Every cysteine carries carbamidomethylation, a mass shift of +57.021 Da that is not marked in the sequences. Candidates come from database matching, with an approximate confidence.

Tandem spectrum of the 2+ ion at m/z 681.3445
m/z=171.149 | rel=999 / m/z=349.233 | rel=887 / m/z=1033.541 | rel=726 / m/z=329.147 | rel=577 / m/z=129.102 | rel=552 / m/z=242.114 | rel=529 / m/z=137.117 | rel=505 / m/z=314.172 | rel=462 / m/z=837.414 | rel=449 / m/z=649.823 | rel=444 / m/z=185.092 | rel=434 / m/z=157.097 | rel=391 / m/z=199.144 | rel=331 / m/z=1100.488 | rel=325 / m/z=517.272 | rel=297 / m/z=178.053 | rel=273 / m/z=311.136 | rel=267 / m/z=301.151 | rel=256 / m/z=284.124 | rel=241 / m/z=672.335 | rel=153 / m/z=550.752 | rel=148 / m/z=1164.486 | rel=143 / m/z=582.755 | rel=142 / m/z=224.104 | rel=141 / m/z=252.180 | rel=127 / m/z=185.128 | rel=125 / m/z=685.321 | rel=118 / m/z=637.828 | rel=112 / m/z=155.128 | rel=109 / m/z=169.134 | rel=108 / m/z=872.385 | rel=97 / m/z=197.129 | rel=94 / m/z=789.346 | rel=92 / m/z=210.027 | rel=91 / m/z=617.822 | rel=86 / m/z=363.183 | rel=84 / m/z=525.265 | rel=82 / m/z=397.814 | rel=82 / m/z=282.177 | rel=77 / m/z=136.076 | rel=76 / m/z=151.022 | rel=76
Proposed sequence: SPGSPVGEGTGSPPK(+8)
Match confidence: confident
Modified residues: a heavy SILAC label on K15
Molecular formula: C51[13C]6H92N14[15N]2O22
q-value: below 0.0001
Order taken from the database: P5-V6, G7-S12
Labelled peaks:
mz,ion
349.233,y3
1033.541,y11
329.147,b4
242.114,b3
137.117,y1-H2O
837.414,y9
185.092,b2
157.097,a2
517.272,y11++
311.136,b4-H2O
301.151,a4
672.335,p-H2O++
224.104,b3-H2O
252.180,y2
637.828,y14++
155.128,y1
169.134,int PV-CO
197.129,int PV
525.265,b6

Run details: Sample conditions: organism: Homo sapiens; hepatitis C virus; strain: Huh7.5; material: cell lysate streptavidin pull-down; extract: biotinylated proteins, streptavidin enrichment, in-gel trypsin digest. The sample was digested using trypsin. Fragmentation was carried out by HCD, with Q Exactive as the instrument.